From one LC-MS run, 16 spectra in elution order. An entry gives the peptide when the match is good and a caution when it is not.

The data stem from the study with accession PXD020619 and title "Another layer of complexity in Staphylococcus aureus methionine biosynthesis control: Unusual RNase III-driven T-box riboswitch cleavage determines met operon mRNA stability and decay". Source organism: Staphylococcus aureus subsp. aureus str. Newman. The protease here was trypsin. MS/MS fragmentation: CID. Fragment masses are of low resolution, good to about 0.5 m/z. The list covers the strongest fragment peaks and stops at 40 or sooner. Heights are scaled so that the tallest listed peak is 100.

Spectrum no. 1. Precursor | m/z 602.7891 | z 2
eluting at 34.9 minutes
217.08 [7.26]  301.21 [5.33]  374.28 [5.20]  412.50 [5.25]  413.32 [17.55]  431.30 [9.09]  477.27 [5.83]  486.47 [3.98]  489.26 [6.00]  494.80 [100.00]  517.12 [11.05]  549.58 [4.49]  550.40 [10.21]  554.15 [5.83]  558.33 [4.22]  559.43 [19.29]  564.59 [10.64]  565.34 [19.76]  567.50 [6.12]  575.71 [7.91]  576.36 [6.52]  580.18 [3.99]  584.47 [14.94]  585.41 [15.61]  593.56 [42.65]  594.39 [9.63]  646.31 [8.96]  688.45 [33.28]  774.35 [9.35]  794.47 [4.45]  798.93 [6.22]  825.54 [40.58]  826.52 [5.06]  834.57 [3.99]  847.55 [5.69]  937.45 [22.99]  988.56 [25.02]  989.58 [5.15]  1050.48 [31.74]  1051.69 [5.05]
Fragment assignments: 431.30 -> y3 | 559.43 -> y4 | 688.45 -> y5 | 825.54 -> y6 | 988.56 -> y7 | 494.80 -> y7²⁺ | 217.08 -> b2 | 517.12 -> b4 | 646.31 -> b5 | 774.35 -> b6 | 937.45 -> b7 | 1050.48 -> b8 | 550.40 -> y8-H2O²⁺ | 489.26 -> a4 | 413.32 -> y3-H2O or y6²⁺ | 593.56 -> precursor-H2O²⁺ | 826.52 -> y6 13C | 989.58 -> y7 13C
Candidate peptides:
1) SEYHEQYLK(+8.01) (99%)

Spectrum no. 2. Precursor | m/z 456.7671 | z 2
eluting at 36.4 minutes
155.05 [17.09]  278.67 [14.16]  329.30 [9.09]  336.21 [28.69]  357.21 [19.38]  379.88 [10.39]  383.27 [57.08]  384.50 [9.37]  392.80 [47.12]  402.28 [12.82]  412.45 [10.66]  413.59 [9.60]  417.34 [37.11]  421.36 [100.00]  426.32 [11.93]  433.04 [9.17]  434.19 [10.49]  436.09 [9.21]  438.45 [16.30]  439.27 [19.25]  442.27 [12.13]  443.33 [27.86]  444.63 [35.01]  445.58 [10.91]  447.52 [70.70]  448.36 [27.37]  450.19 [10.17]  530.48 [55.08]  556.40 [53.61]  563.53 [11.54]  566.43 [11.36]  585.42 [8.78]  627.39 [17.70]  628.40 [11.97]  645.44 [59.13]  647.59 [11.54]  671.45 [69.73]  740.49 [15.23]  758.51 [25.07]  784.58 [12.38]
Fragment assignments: none
Candidate peptides: no reliable match

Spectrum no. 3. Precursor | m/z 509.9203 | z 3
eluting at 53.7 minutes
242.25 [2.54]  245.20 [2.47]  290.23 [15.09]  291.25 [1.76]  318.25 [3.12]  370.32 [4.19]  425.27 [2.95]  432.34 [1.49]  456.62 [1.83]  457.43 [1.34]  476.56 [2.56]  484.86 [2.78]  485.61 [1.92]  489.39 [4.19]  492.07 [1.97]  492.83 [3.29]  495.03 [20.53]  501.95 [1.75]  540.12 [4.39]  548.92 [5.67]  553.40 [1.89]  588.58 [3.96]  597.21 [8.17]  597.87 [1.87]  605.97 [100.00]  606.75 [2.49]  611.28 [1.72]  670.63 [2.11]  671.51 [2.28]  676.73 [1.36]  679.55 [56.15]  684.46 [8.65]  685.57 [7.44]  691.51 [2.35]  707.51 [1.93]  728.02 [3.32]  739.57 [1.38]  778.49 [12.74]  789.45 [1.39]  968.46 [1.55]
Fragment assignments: 425.27 -> y3 | 370.32 -> y6²⁺ | 968.46 -> y8 | 484.86 -> y8²⁺ | 548.92 -> y9²⁺ | 605.97 -> y10²⁺ | 679.55 -> y11²⁺ | 318.25 -> b2 | 691.51 -> b11²⁺ | 245.20 -> y2-NH3 | 290.23 -> a2 | 597.21 -> y10-H2O²⁺ or y10-NH3²⁺
Candidate peptides:
1) (+57.02)-LFNQNDSVKYDK (70%)

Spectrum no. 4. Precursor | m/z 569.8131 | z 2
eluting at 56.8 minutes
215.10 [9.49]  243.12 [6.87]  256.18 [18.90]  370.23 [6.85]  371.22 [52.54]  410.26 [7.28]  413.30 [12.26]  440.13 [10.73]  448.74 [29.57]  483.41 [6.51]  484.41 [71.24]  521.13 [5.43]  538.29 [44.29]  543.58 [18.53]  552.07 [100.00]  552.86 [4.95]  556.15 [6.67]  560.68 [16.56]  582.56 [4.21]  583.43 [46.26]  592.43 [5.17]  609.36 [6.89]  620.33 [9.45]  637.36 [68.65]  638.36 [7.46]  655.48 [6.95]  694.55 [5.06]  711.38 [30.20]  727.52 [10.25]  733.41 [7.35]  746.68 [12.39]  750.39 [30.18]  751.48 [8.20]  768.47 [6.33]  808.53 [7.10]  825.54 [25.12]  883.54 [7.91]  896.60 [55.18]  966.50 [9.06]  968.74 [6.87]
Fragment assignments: 256.18 -> y2 | 371.22 -> y3 | 484.41 -> y4 | 583.43 -> y5 | 711.38 -> y6 | 825.54 -> y7 | 413.30 -> y7²⁺ | 896.60 -> y8 | 448.74 -> y8²⁺ | 243.12 -> b2 | 655.48 -> b6 | 768.47 -> b7 | 883.54 -> b8 | 694.55 -> y6-NH3 | 808.53 -> y7-NH3 | 410.26 -> b4-H2O | 538.29 -> b5-H2O | 637.36 -> b6-H2O | 750.39 -> b7-H2O | 966.50 -> b9-H2O | 215.10 -> a2 | 560.68 -> precursor-H2O²⁺
Candidate peptides:
1) EIANQVLDTK(+8.01) (99%)

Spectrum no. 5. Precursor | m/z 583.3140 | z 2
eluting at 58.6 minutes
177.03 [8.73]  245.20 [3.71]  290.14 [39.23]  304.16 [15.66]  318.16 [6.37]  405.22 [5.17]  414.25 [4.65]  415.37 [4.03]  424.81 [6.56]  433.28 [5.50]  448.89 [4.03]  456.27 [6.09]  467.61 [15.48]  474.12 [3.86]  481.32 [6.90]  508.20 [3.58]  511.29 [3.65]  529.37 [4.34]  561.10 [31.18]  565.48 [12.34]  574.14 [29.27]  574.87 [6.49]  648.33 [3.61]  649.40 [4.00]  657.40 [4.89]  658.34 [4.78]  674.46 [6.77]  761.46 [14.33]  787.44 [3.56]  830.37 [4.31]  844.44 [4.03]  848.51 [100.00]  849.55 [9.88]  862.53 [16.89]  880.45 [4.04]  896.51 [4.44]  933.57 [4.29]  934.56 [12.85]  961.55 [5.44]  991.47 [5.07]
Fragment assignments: 304.16 -> y2 | 433.28 -> y3 | 561.10 -> y4 | 674.46 -> y5 | 761.46 -> y6 | 848.51 -> y7 | 424.81 -> y7²⁺ | 961.55 -> y8 | 481.32 -> y8²⁺ | 318.16 -> b2 | 405.22 -> b3 | 862.53 -> b7 | 991.47 -> b8 | 657.40 -> y5-NH3 | 830.37 -> y7-H2O | 844.44 -> b7-H2O | 177.03 -> a1 | 290.14 -> a2 | 574.14 -> precursor-H2O²⁺ | 849.55 -> y7 13C
Candidate peptides:
1) (+57.02)-FISSIKEER (85%)

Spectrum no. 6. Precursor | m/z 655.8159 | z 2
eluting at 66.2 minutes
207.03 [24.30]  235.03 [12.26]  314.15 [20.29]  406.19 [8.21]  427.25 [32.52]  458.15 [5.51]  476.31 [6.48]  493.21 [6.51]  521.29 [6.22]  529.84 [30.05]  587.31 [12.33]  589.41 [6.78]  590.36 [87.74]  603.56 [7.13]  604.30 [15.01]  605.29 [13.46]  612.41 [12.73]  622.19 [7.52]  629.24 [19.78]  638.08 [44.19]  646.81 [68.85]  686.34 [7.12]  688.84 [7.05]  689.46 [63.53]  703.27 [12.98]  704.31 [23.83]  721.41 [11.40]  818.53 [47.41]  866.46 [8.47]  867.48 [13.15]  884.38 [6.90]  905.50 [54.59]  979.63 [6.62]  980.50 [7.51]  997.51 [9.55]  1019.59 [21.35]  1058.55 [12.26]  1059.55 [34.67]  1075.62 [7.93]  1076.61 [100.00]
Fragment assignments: 314.15 -> y2 | 427.25 -> y3 | 590.36 -> y4 | 689.46 -> y5 | 818.53 -> y6 | 905.50 -> y7 | 1019.59 -> y8 | 1076.61 -> y9 | 612.41 -> y10²⁺ | 235.03 -> b2 | 406.19 -> b4 | 493.21 -> b5 | 622.19 -> b6 | 721.41 -> b7 | 884.38 -> b8 | 997.51 -> b9 | 1058.55 -> y9-H2O | 1059.55 -> y9-NH3 | 529.84 -> y9-H2O²⁺ | 603.56 -> y10-H2O²⁺ | 476.31 -> b5-NH3 | 604.30 -> b6-H2O | 703.27 -> b7-H2O | 704.31 -> b7-NH3 | 866.46 -> b8-H2O | 867.48 -> b8-NH3 | 979.63 -> b9-H2O | 980.50 -> b9-NH3 | 207.03 -> a2 | 646.81 -> precursor-H2O²⁺
Candidate peptides:
1) SFGNSEVYIER(+10.01) (99%)

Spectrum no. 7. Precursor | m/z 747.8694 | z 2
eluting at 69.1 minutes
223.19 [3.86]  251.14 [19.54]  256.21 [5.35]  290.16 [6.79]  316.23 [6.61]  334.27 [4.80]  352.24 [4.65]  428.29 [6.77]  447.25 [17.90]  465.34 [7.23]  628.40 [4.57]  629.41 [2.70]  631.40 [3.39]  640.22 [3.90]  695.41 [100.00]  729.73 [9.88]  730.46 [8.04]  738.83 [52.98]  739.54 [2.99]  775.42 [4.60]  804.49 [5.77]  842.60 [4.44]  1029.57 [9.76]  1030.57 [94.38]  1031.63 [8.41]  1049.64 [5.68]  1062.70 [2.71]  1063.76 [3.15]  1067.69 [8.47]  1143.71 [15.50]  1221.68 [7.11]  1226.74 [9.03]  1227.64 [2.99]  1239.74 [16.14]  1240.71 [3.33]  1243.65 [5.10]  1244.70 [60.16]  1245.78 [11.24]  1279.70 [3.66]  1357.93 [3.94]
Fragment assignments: 256.21 -> y2 | 428.29 -> y4 | 804.49 -> y7 | 1030.57 -> y9 | 1143.71 -> y10 | 1244.70 -> y11 | 1357.93 -> y12 | 251.14 -> b2 | 352.24 -> b3 | 465.34 -> b4 | 1067.69 -> b9 | 1239.74 -> b11 | 1226.74 -> y11-H2O | 334.27 -> b3-H2O | 447.25 -> b4-H2O | 1049.64 -> b9-H2O | 1221.68 -> b11-H2O | 223.19 -> a2 | 738.83 -> precursor-H2O²⁺ | 1031.63 -> y9 13C | 1240.71 -> b11 13C | 1245.78 -> y11 13C
Candidate peptides:
1) HLTIPENFDGDTK(+8.01) (99%)

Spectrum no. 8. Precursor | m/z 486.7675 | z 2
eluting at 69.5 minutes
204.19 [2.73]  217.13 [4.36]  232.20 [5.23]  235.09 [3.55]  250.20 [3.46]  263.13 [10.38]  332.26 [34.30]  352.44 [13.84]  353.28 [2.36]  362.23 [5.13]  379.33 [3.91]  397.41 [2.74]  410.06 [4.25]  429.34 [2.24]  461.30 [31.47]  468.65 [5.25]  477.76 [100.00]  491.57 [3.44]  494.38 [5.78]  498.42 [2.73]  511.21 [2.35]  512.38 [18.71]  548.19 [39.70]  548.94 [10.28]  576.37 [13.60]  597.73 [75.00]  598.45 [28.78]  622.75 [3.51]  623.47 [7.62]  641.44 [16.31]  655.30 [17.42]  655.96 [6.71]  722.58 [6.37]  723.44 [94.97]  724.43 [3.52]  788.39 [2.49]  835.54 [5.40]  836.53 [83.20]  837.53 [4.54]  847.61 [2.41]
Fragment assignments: 332.26 -> y2 | 461.30 -> y3 | 576.37 -> y4 | 723.44 -> y5 | 362.23 -> y5²⁺ | 836.53 -> y6 | 250.20 -> b2 | 397.41 -> b3 | 512.38 -> b4 | 641.44 -> b5 | 788.39 -> b6 | 232.20 -> b2-H2O | 379.33 -> b3-H2O | 494.38 -> b4-H2O | 623.47 -> b5-H2O | 477.76 -> precursor-H2O²⁺ | 724.43 -> y5 13C | 837.53 -> y6 13C
Candidate peptides:
1) K(+8.01)LFDEFR(+10.01) (99%)

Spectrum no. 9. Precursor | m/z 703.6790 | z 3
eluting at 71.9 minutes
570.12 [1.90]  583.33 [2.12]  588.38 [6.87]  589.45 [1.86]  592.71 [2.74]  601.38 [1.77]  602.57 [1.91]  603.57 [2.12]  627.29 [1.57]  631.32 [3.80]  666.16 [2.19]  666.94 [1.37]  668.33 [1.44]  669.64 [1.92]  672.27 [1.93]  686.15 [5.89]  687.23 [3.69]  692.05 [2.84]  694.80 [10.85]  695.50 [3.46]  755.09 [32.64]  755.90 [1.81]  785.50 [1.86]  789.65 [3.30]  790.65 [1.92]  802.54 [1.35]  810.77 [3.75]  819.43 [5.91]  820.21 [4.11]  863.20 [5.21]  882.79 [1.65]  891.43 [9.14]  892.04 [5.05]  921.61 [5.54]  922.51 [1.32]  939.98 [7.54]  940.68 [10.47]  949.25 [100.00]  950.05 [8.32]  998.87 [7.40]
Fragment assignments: 631.32 -> y5 | 755.09 -> y13²⁺ | 819.43 -> y14²⁺ | 891.43 -> y16²⁺ | 949.25 -> y17²⁺
Candidate peptides:
1) IVDGSEPLDNTSIHPESYK(+8.01) (90%)

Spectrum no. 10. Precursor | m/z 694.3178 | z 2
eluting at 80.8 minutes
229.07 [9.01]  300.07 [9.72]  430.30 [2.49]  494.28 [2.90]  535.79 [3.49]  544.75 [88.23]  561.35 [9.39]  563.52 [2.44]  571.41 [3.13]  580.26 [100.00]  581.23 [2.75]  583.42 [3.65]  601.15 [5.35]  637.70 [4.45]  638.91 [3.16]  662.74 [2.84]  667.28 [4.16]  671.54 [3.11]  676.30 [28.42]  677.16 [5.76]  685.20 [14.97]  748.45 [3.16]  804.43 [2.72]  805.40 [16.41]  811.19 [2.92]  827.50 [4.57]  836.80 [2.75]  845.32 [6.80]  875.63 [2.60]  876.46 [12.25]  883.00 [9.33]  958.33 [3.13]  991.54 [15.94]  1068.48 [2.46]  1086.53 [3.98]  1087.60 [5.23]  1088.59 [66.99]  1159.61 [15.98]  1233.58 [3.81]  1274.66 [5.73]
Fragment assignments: 430.30 -> y3 | 561.35 -> y4 | 676.30 -> y5 | 805.40 -> y6 | 876.46 -> y7 | 991.54 -> y8 | 1088.59 -> y9 | 544.75 -> y9²⁺ | 1159.61 -> y10 | 580.26 -> y10²⁺ | 1274.66 -> y11 | 229.07 -> b2 | 300.07 -> b3 | 583.42 -> b6 | 827.50 -> b8 | 958.33 -> b9 | 1086.53 -> b10 | 1233.58 -> b11 | 535.79 -> y9-H2O²⁺ | 571.41 -> y10-H2O²⁺ | 494.28 -> b5-H2O | 1068.48 -> b10-H2O | 685.20 -> precursor-H2O²⁺ | 677.16 -> y5 13C
Candidate peptides:
1) IDAPDAEDMQFK(+8.01) (99%)

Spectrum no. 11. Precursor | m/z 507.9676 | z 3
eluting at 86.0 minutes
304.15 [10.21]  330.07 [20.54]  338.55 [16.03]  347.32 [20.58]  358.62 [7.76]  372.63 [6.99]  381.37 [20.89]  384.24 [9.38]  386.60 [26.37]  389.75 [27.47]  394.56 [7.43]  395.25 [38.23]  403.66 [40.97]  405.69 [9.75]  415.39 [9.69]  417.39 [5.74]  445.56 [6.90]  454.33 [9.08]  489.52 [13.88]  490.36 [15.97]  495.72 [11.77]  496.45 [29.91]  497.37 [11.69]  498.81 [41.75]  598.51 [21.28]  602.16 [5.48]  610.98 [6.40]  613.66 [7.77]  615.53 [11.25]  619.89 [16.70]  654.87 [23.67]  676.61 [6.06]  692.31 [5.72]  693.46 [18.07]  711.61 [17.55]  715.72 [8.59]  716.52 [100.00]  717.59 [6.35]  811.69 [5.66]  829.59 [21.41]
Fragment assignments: 415.39 -> y3 | 615.53 -> y5 | 716.52 -> y6 | 829.59 -> y7 | 693.46 -> b6 | 347.32 -> b6²⁺ | 403.66 -> b7²⁺ | 454.33 -> b8²⁺ | 610.98 -> b11²⁺ | 811.69 -> y7-H2O | 717.59 -> y6 13C
Candidate peptides:
1) GR(+10.01)LNNQITSIIFK(+8.01) (99%)

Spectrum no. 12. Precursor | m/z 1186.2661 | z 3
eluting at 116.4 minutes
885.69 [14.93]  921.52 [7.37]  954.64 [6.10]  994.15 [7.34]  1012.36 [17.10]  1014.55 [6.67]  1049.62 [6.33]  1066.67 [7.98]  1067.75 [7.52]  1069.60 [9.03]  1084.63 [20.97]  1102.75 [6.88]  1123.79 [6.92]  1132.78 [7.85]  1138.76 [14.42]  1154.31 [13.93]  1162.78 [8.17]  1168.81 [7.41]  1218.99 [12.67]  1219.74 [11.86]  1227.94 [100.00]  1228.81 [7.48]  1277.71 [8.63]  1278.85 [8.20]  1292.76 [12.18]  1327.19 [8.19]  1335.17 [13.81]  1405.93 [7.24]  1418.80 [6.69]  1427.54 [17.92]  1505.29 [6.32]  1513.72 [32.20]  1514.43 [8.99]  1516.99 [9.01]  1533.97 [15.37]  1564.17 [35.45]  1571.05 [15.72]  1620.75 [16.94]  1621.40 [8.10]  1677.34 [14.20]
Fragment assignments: 885.69 -> y9 | 1014.55 -> y10 | 1292.76 -> y12 | 1405.93 -> y13 | 1533.97 -> y14 | 1227.94 -> y22²⁺ | 1335.17 -> y24²⁺ | 1513.72 -> y28²⁺ | 1564.17 -> y29²⁺ | 1162.78 -> y33³⁺ | 1102.75 -> b12 | 1677.34 -> b32²⁺ | 1516.99 -> y14-NH3 | 1418.80 -> y26-H2O²⁺ | 1084.63 -> b12-H2O | 1620.75 -> b31²⁺ or y30²⁺
Candidate peptides:
1) AASSLTGDNATIPN(+0.98)HKDITDQLDYEGELGIVIGK (60%)
2) AASSLTGDNATIPNHKDITDQLDYEGELGIVIGK selected as M+1 (15%)
3) AASSLTGDNATIPNHKDITDQ(+0.98)LDYEGELGIVIGK (10%)

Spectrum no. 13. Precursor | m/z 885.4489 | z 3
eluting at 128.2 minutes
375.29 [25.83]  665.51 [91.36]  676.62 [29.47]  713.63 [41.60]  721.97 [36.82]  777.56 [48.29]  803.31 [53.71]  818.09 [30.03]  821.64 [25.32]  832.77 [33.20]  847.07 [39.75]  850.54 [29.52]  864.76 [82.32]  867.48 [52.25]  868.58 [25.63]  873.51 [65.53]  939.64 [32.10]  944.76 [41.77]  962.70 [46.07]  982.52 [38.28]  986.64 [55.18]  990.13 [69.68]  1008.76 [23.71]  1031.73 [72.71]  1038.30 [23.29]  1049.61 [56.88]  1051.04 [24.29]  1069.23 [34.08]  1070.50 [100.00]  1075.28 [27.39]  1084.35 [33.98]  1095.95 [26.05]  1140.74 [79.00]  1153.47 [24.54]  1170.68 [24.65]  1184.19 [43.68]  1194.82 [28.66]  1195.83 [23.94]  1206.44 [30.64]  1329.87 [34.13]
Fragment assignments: 375.29 -> y3 | 676.62 -> y6 | 777.56 -> y7 | 962.70 -> y9 | 1049.61 -> y10 | 873.51 -> b7 | 986.64 -> b8 | 1329.87 -> b11 | 665.51 -> b11²⁺ | 721.97 -> b12²⁺ | 803.31 -> b13²⁺ | 847.07 -> b14²⁺ | 939.64 -> b16²⁺ | 990.13 -> b17²⁺ | 1084.35 -> b19²⁺ | 1140.74 -> b20²⁺ | 1184.19 -> b21²⁺ | 1075.28 -> b19-H2O²⁺
Candidate peptides:
1) (+57.02)-KC(+57.02)QSLQAIDEVLYSGQTGMLSLR (40%)
2) K(+57.02)C(+57.02)QSLQAIDEVLYSGQTGMLSLR (10%)
The site of the modification is ambiguous.

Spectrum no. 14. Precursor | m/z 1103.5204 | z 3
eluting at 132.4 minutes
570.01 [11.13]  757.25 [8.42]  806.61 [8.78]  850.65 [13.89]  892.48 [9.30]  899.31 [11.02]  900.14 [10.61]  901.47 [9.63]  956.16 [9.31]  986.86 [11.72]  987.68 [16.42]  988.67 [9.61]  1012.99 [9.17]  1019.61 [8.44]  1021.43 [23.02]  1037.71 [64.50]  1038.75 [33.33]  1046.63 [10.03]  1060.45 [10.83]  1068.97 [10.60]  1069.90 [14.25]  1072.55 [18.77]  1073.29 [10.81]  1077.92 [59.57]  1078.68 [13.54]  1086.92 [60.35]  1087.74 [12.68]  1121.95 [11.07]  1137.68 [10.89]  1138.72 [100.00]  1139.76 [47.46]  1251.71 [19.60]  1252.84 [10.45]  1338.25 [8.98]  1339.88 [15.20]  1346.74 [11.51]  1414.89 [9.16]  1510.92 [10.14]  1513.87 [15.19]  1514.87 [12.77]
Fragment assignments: none
Candidate peptides: unidentified

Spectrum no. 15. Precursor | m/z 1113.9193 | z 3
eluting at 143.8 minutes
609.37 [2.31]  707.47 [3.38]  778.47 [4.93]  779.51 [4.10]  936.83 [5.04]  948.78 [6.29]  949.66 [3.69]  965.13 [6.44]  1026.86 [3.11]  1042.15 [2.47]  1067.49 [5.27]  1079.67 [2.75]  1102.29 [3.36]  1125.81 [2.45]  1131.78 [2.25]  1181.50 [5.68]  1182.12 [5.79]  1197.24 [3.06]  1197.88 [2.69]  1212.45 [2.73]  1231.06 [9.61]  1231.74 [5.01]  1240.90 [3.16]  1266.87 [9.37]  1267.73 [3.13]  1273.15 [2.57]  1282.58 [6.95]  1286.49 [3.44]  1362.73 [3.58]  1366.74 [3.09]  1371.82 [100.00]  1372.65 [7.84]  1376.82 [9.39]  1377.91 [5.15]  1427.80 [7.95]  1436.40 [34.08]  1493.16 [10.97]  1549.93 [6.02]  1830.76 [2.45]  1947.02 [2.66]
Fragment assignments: 707.47 -> y7 | 778.47 -> y8 | 948.78 -> y10 | 1079.67 -> y11 | 1376.82 -> y14 | 936.83 -> y19²⁺ | 965.13 -> y20²⁺ | 1231.06 -> y25²⁺ | 1947.02 -> b19-NH3 | 949.66 -> y10 13C | 1377.91 -> y14 13C
Candidate peptides:
1) ELNIEPLAVLDGFGSHGVDPSIMGIAPVGAVEK(+8.01) (90%)

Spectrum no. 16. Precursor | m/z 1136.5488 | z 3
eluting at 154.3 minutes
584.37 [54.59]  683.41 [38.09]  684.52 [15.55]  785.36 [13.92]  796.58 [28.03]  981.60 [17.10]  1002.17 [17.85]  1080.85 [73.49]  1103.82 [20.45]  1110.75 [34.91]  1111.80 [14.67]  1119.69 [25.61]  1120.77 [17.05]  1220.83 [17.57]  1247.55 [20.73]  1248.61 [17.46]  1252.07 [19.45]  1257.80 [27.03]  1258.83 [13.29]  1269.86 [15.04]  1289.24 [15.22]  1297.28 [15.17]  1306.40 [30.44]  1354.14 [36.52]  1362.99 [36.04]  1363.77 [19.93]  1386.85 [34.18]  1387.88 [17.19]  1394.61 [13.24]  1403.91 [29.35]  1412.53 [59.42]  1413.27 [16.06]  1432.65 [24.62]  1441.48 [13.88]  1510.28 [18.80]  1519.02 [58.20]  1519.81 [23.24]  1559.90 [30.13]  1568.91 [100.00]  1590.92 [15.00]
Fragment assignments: 584.37 -> y6 | 683.41 -> y7 | 796.58 -> y8 | 981.60 -> y10 | 1110.75 -> y11 | 1257.80 -> y12 | 1386.85 -> y13 | 1590.92 -> y15 | 1080.85 -> y21²⁺ | 1269.86 -> y24²⁺ | 1394.61 -> y26²⁺ | 1247.55 -> b11 | 1306.40 -> b24²⁺ | 1362.99 -> b25²⁺ | 1412.53 -> b26²⁺ | 1441.48 -> b27²⁺ | 1519.02 -> b29²⁺ | 1568.91 -> b30²⁺ | 1354.14 -> b25-H2O²⁺ | 1403.91 -> b26-H2O²⁺ | 1510.28 -> b29-H2O²⁺ | 1559.90 -> b30-H2O²⁺ | 684.52 -> y7 13C | 1111.80 -> y11 13C | 1248.61 -> b11 13C | 1258.83 -> y12 13C | 1387.88 -> y13 13C
Candidate peptides:
1) GQYGDVHIEFTPN(+0.98)ETGAGFEFENAIVGGVVPR (70%)